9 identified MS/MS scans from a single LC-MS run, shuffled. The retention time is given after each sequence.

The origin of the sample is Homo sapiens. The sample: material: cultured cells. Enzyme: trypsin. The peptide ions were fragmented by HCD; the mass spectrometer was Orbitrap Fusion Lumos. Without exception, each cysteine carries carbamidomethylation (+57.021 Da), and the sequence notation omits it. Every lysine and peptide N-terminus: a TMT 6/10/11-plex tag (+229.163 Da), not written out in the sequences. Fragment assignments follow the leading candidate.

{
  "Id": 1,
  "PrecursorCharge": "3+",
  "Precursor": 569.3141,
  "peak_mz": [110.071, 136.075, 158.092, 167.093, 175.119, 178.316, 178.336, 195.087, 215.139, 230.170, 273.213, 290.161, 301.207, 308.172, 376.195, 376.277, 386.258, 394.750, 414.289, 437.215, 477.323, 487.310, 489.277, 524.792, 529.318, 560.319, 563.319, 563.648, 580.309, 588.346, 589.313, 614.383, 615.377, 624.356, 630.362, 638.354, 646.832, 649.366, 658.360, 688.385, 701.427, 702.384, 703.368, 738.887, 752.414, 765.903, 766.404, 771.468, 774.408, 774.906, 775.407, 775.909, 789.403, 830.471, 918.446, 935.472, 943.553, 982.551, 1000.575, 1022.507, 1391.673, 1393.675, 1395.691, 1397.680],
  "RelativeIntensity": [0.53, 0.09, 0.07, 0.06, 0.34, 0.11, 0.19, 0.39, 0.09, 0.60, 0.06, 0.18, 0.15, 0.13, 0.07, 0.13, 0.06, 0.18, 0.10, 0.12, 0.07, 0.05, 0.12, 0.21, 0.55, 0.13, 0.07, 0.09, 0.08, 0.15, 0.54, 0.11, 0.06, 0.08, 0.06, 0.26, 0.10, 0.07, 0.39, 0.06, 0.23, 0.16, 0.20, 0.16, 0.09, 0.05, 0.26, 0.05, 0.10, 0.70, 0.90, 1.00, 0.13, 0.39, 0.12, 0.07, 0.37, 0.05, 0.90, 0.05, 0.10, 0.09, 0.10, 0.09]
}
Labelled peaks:
ion	m/z
y1 +R	175.119
y4²⁺ +KQQ	394.750
y6²⁺ +ME	524.792
y7²⁺ +E	589.313
y8²⁺ +D	646.832
y9²⁺ +L	703.368
b1 +A	301.207
b2 +L	414.289
b3 +D	529.318
b4 +E	658.360
b5 +M	789.403
b6 +E	918.446
b7²⁺ +K	638.354
b8²⁺ +Q	702.384
y1-NH3	158.092
y4-NH3	771.468
y7-H2O²⁺	580.309
a1	273.213
a4	630.362
int. KQQ	614.383
intact tag	230.170
Putative IDs:
  ALDEMEKQQR	99%
RT: 32.9 min

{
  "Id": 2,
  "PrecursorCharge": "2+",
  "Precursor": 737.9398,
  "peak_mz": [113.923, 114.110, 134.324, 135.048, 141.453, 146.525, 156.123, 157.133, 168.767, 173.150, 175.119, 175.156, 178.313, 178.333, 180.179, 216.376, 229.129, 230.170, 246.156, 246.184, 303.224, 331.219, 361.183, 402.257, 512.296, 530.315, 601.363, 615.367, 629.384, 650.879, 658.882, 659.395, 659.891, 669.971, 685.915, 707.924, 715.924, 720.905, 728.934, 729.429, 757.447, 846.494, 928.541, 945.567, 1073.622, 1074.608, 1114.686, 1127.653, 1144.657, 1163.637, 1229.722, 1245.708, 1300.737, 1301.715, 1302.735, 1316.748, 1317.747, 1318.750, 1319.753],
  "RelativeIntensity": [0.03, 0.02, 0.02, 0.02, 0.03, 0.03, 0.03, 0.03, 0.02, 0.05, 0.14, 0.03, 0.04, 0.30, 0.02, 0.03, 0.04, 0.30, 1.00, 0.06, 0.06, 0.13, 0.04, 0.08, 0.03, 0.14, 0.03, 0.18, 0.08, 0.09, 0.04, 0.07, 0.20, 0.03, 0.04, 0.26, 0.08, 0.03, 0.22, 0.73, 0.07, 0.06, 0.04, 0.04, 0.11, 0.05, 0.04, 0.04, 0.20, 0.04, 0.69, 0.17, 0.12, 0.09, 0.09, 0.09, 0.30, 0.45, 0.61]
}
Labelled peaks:
ion	m/z
y1 +R	175.119
y2 +A	246.156
y3 +D	361.183
y5 +QK	846.494
y6 +V	945.567
y7 +Q	1073.622
y8 +A	1144.657
b1 +T	331.219
b2 +A	402.257
b3 +Q	530.315
b4 +V	629.384
b5 +Q	757.447
b6 +K	1114.686
b7 +D	1229.722
b7²⁺	615.367
b8 +A	1300.737
b8²⁺	650.879
y2-NH3	229.129
y6-NH3	928.541
y8-NH3	1127.653
b3-H2O	512.296
a1	303.224
precursor-H2O²⁺	728.934
precursor-NH3²⁺	729.429
intact tag	230.170
Putative IDs:
  TAQVQKDAR	99%
RT: 21.9 min

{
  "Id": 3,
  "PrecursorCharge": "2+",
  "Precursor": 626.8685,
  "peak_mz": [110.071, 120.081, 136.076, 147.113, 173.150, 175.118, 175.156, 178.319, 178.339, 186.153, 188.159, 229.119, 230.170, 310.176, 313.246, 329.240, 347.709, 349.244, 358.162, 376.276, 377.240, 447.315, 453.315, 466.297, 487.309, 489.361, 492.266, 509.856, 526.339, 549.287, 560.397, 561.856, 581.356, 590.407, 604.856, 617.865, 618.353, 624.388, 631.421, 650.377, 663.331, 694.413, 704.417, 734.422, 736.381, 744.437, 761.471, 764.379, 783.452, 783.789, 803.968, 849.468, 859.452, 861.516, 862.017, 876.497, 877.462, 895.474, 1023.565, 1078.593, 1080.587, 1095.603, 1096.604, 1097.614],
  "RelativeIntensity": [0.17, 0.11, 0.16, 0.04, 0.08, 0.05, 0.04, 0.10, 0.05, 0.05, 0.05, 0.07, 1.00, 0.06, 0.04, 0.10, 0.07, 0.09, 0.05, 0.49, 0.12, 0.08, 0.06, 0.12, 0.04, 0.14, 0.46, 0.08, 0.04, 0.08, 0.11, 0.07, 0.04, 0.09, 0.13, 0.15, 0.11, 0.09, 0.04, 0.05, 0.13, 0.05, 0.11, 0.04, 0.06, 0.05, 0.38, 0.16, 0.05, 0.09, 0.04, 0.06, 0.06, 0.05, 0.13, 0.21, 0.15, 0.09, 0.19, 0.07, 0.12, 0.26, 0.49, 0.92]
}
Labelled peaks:
ion	m/z
y1 +K	376.276
y2 +L	489.361
y3 +T	590.407
y5 +GN	761.471
y6 +D	876.497
b1 +F	377.240
b2 +D	492.266
b3 +G	549.287
b4 +N	663.331
b5 +T	764.379
b6 +L	877.462
b6-H2O	859.452
a1	349.244
a5	736.381
a6	849.468
precursor-H2O²⁺	617.865
precursor-NH3²⁺	618.353
imm F	120.081
intact tag	230.170
Putative IDs:
  FDGNTLK	99%
RT: 43.8 min

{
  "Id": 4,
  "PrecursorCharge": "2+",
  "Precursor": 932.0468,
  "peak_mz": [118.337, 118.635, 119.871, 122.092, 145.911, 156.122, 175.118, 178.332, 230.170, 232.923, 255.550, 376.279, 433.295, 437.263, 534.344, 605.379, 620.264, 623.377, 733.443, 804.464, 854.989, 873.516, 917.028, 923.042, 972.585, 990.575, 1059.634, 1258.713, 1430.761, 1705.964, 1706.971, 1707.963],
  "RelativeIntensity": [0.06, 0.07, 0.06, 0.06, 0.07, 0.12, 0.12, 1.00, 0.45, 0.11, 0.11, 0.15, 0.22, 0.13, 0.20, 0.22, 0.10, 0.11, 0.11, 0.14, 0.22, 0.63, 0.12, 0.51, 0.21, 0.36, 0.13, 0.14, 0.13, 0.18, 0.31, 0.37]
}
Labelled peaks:
ion	m/z
y1 +K	376.279
y2 +G	433.295
y3 +T	534.344
y4 +A	605.379
y5 +Q	733.443
y6 +A	804.464
y8 +VS	990.575
b5	873.516
b6 +V	972.585
b9 +SAQ	1258.713
precursor-H2O²⁺	923.042
intact tag	230.170
Putative IDs:
  GGGKDVSAQATGK	99%
RT: 28.7 min

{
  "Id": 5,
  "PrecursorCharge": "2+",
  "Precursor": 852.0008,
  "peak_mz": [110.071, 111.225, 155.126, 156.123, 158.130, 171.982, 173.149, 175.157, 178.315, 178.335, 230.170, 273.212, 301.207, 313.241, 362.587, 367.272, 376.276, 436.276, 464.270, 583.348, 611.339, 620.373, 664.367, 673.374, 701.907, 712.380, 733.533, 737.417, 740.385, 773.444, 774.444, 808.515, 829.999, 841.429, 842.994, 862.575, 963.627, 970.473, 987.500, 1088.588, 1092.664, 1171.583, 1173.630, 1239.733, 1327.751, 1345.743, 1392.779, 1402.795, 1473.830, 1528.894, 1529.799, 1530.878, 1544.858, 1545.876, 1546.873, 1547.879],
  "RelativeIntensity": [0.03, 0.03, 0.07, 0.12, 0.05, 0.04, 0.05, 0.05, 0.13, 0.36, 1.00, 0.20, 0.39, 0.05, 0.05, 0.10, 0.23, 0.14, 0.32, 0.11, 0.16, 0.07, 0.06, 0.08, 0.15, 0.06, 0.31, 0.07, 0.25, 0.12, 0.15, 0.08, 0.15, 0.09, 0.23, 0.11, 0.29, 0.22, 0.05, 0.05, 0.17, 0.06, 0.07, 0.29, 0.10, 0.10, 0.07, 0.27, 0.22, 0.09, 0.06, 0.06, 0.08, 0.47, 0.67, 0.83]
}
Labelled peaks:
ion	m/z
y1 +K	376.276
y2 +K	733.533
y3 +E	862.575
y4 +T	963.627
y5 +E	1092.664
y6 +F	1239.733
y6²⁺	620.373
y7 +Y	1402.795
y7²⁺	701.907
b1 +A	301.207
b2 +Y	464.270
b3 +F	611.339
b4 +E	740.385
b5 +T	841.429
b6 +E	970.473
b7²⁺ +K	664.367
a1	273.212
a2	436.276
a3	583.348
precursor-H2O²⁺	842.994
intact tag	230.170
Putative IDs:
  AYFETEKK	99%
RT: 37.8 min

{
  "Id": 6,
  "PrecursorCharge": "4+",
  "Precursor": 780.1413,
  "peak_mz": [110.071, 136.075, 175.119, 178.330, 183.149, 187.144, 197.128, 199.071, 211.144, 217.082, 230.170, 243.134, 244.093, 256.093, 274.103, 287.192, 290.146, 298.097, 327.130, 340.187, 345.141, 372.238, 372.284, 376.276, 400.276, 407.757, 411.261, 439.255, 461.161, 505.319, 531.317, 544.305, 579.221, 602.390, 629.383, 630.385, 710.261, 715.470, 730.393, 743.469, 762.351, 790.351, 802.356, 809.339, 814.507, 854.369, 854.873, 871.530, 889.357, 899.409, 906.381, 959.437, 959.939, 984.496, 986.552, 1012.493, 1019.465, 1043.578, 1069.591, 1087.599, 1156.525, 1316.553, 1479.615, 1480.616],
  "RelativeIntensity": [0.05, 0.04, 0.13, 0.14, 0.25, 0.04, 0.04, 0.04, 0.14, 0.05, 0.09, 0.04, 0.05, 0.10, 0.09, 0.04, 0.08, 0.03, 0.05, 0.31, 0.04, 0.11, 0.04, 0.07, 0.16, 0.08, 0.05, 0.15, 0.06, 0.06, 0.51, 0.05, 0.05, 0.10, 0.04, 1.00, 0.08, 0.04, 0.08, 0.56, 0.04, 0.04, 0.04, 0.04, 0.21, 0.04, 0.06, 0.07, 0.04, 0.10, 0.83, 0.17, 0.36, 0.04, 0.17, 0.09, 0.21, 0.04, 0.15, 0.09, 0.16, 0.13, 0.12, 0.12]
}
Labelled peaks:
ion	m/z
y1 +R	175.119
y2 +D	290.146
y4 +CE	579.221
y5 +M	710.261
y7 +PV	906.381
y8 +L	1019.465
y9 +H	1156.525
y10 +C	1316.553
y11 +Y	1479.615
y13²⁺ +EV	854.369
y15²⁺ +PI	959.437
b1 +G	287.192
b2 +I	400.276
b3 +M	531.317
b4 +V	630.385
b5 +L	743.469
b6 +A	814.507
b7 +G	871.530
b8 +D	986.552
b9 +T	1087.599
y7-NH3	889.357
b9-H2O	1069.591
a2	372.284
a4	602.390
a5	715.470
int. LP-CO	183.149
int. PV	197.128
int. DT-H2O	199.071
int. LP	211.144
int. DT	217.082
int. IE	243.134
int. AGD	244.093
int. GDT-H2O	256.093
int. GDT	274.103
int. CH	298.097
int. PIE	340.187
int. AGDT	345.141
int. PIEV	439.255
int. YCH	461.161
int. PIEVYC	762.351
imm H	110.071
imm Y	136.075
intact tag	230.170
y13²⁺ 13C	854.873
y15²⁺ 13C	959.939
y11 13C	1480.616
Putative IDs:
  GIMVLAGDTLPIEVYCHLPVMCEDR	99%
RT: 102.6 min

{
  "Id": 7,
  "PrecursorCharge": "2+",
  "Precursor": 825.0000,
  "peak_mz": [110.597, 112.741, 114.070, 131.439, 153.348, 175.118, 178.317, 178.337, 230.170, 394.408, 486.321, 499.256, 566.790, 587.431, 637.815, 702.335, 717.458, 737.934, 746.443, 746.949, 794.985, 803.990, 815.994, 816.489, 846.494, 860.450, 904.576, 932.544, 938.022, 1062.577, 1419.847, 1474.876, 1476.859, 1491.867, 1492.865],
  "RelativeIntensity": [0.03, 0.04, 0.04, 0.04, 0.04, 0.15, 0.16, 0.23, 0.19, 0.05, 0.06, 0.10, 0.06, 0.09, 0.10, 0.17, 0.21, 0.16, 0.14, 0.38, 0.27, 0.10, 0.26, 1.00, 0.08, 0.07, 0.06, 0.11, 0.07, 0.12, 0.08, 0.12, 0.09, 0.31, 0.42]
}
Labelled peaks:
ion	m/z
y1 +R	175.118
y4 +GKQ	717.458
y5 +E	846.494
y7 +SE	1062.577
b1 +K	587.431
b4 +SEE	932.544
b7 +GKQ	1474.876
b7²⁺	737.934
precursor-H2O²⁺	815.994
precursor-NH3²⁺	816.489
int. KQ	486.321
intact tag	230.170
Putative IDs:
  KSEEGKQR	95%
RT: 18.1 min

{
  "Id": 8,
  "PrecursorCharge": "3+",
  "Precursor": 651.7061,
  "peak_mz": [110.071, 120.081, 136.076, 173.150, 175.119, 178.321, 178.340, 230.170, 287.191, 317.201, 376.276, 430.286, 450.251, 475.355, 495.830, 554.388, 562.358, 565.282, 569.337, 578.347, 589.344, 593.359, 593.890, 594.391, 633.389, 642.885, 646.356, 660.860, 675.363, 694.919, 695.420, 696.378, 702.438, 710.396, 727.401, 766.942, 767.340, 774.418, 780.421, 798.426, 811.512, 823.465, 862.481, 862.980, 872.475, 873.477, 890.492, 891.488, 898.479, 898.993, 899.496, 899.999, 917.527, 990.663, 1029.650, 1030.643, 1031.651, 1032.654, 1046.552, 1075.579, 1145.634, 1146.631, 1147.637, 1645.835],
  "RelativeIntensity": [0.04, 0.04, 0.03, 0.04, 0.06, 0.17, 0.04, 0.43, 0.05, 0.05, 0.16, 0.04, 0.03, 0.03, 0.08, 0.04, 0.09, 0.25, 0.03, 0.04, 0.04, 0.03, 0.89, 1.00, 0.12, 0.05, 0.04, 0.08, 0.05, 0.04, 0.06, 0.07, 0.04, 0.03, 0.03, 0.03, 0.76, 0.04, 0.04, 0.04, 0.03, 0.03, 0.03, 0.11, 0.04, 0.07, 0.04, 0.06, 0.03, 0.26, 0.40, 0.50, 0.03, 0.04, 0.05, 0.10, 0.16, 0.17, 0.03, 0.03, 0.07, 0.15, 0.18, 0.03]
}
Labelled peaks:
ion	m/z
y1 +K	376.276
y2 +W	562.358
y3 +A	633.389
y3²⁺	317.201
y4 +K	990.663
y4²⁺	495.830
y6²⁺ +PV	593.890
y8²⁺ +SD	694.919
b1 +G	287.191
b2 +Y	450.251
b3 +D	565.282
b5 +SD	767.340
b8²⁺ +PVK	660.860
b9²⁺ +A	696.378
y7-NH3²⁺	642.885
b10-H2O²⁺	780.421
int. PVK	554.388
imm Y	136.076
intact tag	230.170
y6²⁺ 13C	594.391
y8²⁺ 13C	695.420
Putative IDs:
  GYDSDPVKAWK	99%
RT: 51.0 min

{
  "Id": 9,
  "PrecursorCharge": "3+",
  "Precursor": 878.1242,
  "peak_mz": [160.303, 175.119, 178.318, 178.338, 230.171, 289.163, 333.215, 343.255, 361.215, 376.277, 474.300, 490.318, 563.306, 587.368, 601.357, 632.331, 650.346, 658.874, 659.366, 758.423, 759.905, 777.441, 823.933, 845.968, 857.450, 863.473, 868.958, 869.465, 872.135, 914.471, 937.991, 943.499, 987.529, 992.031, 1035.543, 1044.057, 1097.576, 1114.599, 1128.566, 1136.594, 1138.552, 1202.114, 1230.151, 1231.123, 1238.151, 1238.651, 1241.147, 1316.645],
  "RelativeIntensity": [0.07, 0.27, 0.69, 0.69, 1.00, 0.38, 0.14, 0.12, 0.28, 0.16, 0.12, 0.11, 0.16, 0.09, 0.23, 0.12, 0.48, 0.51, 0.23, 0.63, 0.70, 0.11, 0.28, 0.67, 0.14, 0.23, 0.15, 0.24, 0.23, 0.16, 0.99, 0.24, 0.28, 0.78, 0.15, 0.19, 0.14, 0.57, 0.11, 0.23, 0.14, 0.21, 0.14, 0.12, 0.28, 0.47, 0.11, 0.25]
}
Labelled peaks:
ion	m/z
y1 +R	175.119
y2 +N	289.163
y6	758.423
y9 +QLD	1114.599
y11 +SD	1316.645
y14²⁺ +PKD	943.499
y15²⁺ +P	992.031
y16²⁺ +S	1035.543
y18²⁺ +TT	1136.594
b1 +M	361.215
b3 +TT	563.306
b4 +S	650.346
b7²⁺ +PPK	601.357
b8²⁺ +D	658.874
b10²⁺ +SD	759.905
b11²⁺ +Q	823.933
b13²⁺ +LD	937.991
b14²⁺ +V	987.529
b15²⁺ +I	1044.057
y9-NH3	1097.576
b4-H2O	632.331
a1	333.215
precursor-H2O³⁺	872.135
int. PPKDSD	869.465
intact tag	230.171
Putative IDs:
  MTTSPPKDSDQLDVIQENR	99%
RT: 51.5 min